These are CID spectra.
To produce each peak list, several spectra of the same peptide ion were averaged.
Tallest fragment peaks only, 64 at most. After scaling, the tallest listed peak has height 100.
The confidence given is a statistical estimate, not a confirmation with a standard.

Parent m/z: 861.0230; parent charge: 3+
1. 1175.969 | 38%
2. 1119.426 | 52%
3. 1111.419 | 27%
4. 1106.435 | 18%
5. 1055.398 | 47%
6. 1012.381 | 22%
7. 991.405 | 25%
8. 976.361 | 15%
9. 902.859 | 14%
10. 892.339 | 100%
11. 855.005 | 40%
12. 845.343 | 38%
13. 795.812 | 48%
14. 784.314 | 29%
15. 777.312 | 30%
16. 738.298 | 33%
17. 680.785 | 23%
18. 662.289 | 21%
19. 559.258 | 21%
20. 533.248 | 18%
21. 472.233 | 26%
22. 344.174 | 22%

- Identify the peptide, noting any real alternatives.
  #1 TEIQSAEKDDENDDVDDEEEQK (confidence 0.99)

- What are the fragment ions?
  344.174 is b3, 472.233 is b4, 533.248 is y4, 559.258 is b5, 662.289 is y5, 680.785 is b12++, 738.298 is b13++, 777.312 is y6, 784.314 is y20+++, 795.812 is b14++, 845.343 is b15++, 855.005 is precursor-H2O+++, 892.339 is y7, 902.859 is b16++, 976.361 is y16++, 991.405 is y8, 1055.398 is y18++, 1106.435 is y9, 1119.426 is y19++, 1175.969 is y20++